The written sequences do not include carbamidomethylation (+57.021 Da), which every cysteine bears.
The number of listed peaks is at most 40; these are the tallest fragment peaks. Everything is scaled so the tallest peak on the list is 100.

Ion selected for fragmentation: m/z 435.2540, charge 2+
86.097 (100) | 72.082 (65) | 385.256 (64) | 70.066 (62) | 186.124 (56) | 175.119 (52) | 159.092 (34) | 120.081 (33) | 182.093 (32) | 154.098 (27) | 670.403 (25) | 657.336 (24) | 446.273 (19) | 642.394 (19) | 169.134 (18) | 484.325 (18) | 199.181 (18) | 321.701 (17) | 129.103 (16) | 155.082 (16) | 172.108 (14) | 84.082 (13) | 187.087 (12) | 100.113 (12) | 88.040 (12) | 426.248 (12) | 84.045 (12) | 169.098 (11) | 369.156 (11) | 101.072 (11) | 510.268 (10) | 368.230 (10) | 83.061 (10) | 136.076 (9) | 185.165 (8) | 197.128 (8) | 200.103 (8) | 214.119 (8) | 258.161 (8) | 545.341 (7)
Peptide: QAWVPLR
Confidence: fairly high
Mods: none
Elemental formula: C41H64N12O9
Monoisotopic mass: 868.4919 Da
Intensity explained: 60%
Backbone bonds with an ion: 4 of 6
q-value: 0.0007
Protein match: Inactive tyrosine-protein kinase 7 (Ptk7, Q8BKG3)
Position in protein: 957-963
Organism: Mus musculus
Marked peaks: {"imm(P)": 70.066, "imm(V)": 72.082, "imm(Q-NH3)": 84.045, "imm(L/I)": 86.097, "a1": 101.072, "imm(W)": 159.092, "internal-VP-CO": 169.134, "a2": 172.108, "y1": 175.119, "b2-H2O": 182.093, "internal-VP": 197.128, "b2": 200.103, "y3-NH3": 368.230, "b3-NH3": 369.156, "y3": 385.256, "parent-H2O++": 426.248, "y4": 484.325, "y5": 670.403}

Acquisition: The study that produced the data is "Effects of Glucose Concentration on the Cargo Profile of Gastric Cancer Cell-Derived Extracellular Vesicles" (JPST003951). The sample originates from Mus musculus. Sample details: strain: GAN-KP gastric cancer cells; material: extracellular vesicles from conditioned medium. Proteins were digested with trypsin. The measurements were made on Q Exactive.